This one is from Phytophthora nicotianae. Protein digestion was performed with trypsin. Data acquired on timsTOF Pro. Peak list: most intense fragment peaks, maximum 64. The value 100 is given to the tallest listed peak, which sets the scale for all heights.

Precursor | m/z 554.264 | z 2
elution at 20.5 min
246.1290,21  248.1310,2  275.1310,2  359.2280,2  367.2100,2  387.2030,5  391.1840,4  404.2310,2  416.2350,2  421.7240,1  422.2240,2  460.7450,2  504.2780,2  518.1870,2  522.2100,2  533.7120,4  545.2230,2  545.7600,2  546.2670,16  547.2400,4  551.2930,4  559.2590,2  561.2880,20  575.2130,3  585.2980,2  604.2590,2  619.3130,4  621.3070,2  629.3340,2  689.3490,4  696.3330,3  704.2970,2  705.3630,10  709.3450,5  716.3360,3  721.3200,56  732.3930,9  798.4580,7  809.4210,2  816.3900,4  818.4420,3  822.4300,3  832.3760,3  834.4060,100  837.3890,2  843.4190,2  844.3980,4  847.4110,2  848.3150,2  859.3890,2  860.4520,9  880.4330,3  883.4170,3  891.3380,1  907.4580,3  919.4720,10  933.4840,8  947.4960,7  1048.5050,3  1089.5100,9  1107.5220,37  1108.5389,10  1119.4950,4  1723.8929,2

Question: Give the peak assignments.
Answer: 246.13 -> a2, 387.20 -> b3, 391.18 -> y3, 547.24 -> b4, 561.29 -> y5, 604.26 -> b5, 704.30 -> y6-NH3, 721.32 -> y6, 816.39 -> y7-H2O, 832.38 -> b7, 834.41 -> y7, 947.50 -> y8, 1107.52 -> prec

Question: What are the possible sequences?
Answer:
* C[Carbamidomethyl]ILC[Carbamidomethyl]GIDEK (0.99)

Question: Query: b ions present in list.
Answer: b3, b4, b5 and b7.